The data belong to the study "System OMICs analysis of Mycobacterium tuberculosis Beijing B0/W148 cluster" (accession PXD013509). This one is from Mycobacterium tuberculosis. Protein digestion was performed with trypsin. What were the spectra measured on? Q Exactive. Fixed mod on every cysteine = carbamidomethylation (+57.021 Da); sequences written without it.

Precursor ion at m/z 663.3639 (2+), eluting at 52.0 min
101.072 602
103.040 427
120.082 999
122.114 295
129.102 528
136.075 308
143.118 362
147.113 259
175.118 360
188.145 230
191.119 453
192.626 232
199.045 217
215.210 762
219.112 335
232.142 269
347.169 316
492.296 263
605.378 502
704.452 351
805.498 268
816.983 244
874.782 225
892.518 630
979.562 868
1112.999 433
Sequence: FAQSSTVLFLGR (prob. 0.99)
Chemical formula: C61H96N16O17 | Monoisotopic mass: 1324.7139 Da | Error: -0.5 ppm | Backbone bonds with an ion: 9 of 11 | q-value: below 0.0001 | Protein match: Glutamine--fructose-6-phosphate aminotransferase [isomerizing] (glmS, P9WN49) | Organism: Mycobacterium tuberculosis | Observed mass: 1324.713 Da | Residues whose order the peaks leave open: F1-A2, F9-L10
Fragment annotation: y1 175.12 | y2 232.14 | y4 492.30 | y5 605.38 | y6 704.45 | y7 805.50 | y8 892.52 | y9 979.56 | b2 219.11 | b3 347.17 | a2 191.12 | immonium Q 101.07 | immonium F 120.08